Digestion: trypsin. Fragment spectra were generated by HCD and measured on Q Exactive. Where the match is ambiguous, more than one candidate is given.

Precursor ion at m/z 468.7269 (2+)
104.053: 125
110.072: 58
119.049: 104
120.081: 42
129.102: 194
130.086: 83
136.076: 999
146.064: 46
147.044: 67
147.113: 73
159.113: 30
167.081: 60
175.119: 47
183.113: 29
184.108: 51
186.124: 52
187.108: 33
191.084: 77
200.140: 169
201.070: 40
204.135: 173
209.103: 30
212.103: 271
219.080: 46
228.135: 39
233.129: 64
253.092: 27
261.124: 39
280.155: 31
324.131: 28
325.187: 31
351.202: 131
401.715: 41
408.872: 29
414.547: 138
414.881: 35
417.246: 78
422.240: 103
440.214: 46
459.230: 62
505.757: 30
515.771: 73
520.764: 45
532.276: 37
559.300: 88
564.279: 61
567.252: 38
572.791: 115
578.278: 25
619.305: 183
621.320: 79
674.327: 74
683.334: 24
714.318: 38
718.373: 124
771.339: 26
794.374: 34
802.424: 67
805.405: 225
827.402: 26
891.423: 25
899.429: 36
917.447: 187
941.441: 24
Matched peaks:
ion	m/z
y1	175.12
y3	417.25
y4	532.28
y5	619.31
y6	718.37
y7	805.41
b2	219.08
b2-H2O	201.07
a2	191.08
imm(M)	104.05
Assignment: MSVSDLER
Probability correct: 99%
Modified residues: none
Formula: C37H65N11O15S
Mass error: +1.1 ppm
Explained intensity: 18%
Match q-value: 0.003
Neutral mass: 935.439 Da
Residues whose order the peaks leave open: L6-E7